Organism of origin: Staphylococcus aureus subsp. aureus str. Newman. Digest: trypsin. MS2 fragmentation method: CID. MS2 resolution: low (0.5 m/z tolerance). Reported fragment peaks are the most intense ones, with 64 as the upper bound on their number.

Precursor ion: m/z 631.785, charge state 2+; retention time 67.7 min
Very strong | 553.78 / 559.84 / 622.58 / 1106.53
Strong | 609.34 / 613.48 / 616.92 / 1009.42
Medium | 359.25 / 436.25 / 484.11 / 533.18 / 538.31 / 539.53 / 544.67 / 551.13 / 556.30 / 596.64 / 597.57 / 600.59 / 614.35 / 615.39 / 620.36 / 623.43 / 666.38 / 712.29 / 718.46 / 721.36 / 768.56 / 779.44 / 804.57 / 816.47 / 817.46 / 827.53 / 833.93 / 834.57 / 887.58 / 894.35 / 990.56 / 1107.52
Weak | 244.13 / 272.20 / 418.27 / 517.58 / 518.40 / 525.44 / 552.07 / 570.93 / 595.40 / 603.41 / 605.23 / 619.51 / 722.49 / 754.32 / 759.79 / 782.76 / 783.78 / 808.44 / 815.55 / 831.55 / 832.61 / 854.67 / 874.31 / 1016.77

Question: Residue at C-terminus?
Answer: Arginine (R).

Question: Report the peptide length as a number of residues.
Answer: Number of residues: 10.

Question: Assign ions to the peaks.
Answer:
ion	m/z
y3 +FNR	436.25
y4 +D	551.13
y5 +D	666.38
y6 +L	779.44
y7 +D	894.35
y8 +D	1009.42
y9 +P	1106.53
y9²⁺	553.78
b4	484.11
b6 +LD	712.29
b7 +D	827.53
y2-NH3	272.20
y3-H2O	418.27
y4-H2O	533.18
precursor-H2O²⁺	622.58
y4 iso1	552.07
y9 iso1	1107.52

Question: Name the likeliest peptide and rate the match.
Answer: [Carbamidomethyl]-VPDDLDDFNR
Conf.: 0.90

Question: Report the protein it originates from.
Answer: Uncharacterized protein SAV1875 (SAV1875, P0A0K0), residues 155 to 164.

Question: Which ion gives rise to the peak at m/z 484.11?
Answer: The ion b4 gives the peak at m/z 484.11; it corresponds to the first 4 residues (VPDD), charge 1+.

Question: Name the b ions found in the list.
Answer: b4, b6 and b7.

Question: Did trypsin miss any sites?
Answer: None present.